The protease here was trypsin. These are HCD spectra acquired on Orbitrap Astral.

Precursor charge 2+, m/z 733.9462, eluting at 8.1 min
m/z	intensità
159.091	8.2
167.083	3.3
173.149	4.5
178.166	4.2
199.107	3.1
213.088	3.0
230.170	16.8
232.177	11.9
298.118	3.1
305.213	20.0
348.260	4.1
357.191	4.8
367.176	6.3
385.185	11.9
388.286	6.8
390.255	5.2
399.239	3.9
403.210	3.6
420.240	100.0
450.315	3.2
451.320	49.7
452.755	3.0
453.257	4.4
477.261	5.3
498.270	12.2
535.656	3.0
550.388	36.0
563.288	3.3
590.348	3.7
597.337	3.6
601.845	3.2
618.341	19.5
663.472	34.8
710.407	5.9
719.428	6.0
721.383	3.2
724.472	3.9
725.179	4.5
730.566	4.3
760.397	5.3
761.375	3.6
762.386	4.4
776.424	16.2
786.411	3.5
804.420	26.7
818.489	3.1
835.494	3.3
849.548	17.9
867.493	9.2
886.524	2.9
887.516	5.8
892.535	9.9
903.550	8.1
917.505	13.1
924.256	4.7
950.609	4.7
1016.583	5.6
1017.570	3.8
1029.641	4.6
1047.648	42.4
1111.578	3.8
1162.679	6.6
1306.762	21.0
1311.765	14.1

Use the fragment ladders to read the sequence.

With m/z 733.9462 and charge 2+, the precursor has a neutral mass of 1465.878 Da.

y ladder from the C-terminus, baseline water + proton = 19.018:
y1 451.320: +432.302 = K(+304.21)
y2 550.388: +99.068 = V
y3 663.472: +113.084 = L/I
y4 849.548: +186.076 = W
y6 1047.648: +198.100 = a gap that may be P + T (this step gives no order)
The gap from the last y ion to the whole peptide (MH+) is 419.24, which corresponds to D with the terminal +304.21

From the N-terminus, the b series, with one proton (1.007) as its origin:
b1 420.240: +419.233 = D with the terminal +304.21
b3 618.341: +198.101 = a gap that may be P + T (this step gives no order)
b4 804.420: +186.079 = W
b5 917.505: +113.085 = L/I
Remaining mass between the last b ion and MH+ - H2O: 531.37 = a gap that may be K(+304.21) + V (this step gives no order)

Result: [TMTpro]-D[198.101 Da]WLVK[TMTpro], incomplete where a mass is shown. L is written for L/I.

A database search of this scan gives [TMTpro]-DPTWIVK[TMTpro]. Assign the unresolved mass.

- PT: calculated 198.100, observed 198.101
Whole peptide: calculated 1465.879 Da, measured 1465.878.

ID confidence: 99%
Fragment annotation:
159.09  imm. W
199.11  PT internal
305.21  tag ion
367.18  PTW-H2O internal
385.19  PTW internal
399.24  WIV internal
420.24  b1
451.32  y1
498.27  PTWI internal
550.39  y2
590.35  a3
597.34  PTWIV internal
618.34  b3
663.47  y3
776.42  a4
786.41  b4-H2O
804.42  b4
849.55  y4
917.51  b5
1029.64  y6-H2O
1047.65  y6